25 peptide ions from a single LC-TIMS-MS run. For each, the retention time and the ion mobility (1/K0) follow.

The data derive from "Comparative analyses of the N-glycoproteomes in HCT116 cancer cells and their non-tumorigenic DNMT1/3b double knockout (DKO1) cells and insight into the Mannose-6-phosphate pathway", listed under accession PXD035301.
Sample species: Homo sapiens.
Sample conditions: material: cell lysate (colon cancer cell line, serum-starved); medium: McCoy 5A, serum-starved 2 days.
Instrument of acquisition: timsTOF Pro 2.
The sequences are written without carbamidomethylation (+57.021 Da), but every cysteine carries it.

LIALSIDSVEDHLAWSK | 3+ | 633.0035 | 43.4 min | 0.864
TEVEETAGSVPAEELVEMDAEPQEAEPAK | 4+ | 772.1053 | 38.4 min | 0.999
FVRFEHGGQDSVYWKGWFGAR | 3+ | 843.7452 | 34.5 min | 1.068
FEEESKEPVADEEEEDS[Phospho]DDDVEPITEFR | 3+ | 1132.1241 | 35.4 min | 1.059
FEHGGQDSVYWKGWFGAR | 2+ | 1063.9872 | 32.2 min | 1.192
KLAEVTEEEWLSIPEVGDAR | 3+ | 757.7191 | 40.6 min | 0.899
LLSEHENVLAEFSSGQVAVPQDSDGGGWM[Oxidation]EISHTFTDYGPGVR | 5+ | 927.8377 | 46.9 min | 1.067
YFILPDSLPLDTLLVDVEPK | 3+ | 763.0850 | 52.8 min | 0.998
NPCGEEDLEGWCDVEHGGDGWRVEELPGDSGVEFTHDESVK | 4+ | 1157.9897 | 39.0 min | 1.283
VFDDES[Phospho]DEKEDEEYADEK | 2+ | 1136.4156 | 20.9 min | 1.195
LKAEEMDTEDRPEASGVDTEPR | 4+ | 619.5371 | 17.8 min | 0.807
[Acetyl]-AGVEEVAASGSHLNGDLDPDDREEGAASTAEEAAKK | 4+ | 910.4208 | 30.7 min | 1.111
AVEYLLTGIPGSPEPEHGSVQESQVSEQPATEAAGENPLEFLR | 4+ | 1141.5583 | 48.3 min | 0.998
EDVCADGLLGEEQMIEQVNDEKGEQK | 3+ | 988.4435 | 37.4 min | 1.151
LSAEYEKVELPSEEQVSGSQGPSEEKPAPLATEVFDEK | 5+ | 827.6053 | 36.6 min | 1.059
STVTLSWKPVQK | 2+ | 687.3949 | 22.6 min | 0.990
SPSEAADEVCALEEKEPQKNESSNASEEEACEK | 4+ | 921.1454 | 22.5 min | 0.955
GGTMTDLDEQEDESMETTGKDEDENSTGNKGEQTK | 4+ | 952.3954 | 19.2 min | 1.035
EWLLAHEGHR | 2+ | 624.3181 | 15.4 min | 0.943
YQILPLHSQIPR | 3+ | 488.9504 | 28.7 min | 0.836
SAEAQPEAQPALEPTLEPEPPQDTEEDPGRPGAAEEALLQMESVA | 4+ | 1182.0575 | 48.9 min | 1.134
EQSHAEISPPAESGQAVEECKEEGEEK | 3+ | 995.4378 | 16.8 min | 1.049
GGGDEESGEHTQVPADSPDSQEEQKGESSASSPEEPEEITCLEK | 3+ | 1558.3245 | 25.0 min | 1.210
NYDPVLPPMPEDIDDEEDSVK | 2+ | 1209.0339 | 41.0 min | 1.257
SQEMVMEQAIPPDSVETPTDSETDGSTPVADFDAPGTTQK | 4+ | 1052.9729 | 40.6 min | 1.103